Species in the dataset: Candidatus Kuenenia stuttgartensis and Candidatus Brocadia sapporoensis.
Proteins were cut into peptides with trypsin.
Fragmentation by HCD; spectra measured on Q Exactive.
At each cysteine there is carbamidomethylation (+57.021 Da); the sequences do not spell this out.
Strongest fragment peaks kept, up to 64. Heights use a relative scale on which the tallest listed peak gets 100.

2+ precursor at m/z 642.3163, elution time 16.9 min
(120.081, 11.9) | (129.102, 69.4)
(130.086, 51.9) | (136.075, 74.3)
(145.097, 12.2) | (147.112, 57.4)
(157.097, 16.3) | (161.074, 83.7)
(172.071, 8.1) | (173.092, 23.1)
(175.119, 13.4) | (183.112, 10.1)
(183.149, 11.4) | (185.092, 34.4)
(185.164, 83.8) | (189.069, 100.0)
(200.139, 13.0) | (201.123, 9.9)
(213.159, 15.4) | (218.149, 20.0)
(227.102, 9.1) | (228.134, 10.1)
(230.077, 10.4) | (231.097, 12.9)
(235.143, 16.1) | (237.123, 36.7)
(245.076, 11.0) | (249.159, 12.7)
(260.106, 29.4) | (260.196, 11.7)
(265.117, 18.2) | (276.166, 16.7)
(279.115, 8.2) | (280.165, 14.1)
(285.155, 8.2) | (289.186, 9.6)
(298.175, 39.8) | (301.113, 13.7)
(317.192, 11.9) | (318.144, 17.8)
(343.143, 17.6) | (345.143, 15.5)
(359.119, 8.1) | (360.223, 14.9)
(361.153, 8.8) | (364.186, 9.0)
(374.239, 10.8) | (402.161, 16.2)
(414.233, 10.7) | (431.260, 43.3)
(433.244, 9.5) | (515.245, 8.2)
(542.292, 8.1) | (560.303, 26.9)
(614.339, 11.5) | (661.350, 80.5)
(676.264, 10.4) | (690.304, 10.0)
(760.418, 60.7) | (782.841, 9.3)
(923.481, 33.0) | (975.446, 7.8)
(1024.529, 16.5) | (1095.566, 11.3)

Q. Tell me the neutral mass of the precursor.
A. 1282.618 Da. Working: subtract the proton mass 1.00728 from the m/z, then multiply by 2.

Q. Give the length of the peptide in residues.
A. It has 12 residues.

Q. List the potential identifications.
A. GMATYVTEGNLK
Match probability: 99%

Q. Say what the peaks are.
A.
147.112  y1
260.196  y2
374.239  y3
431.260  y4
560.303  y5
661.350  y6
760.418  y7
923.481  y8
1024.529  y9
1095.566  y10
189.069  b2
260.106  b3
361.153  b4
129.102  y1-18
130.086  y1-17
414.233  y4-17
542.292  y5-18
343.143  b4-18
161.074  a2
145.097  internal AT-28
172.071  internal GN
173.092  internal AT
183.112  internal VT-18
200.139  internal NL-28
201.123  internal VT
228.134  internal NL
231.097  internal TE
237.123  internal TY-28
265.117  internal TY
285.155  internal GNL
301.113  internal EGN
364.186  internal TYV
402.161  internal TEGN
136.075  Imm-Y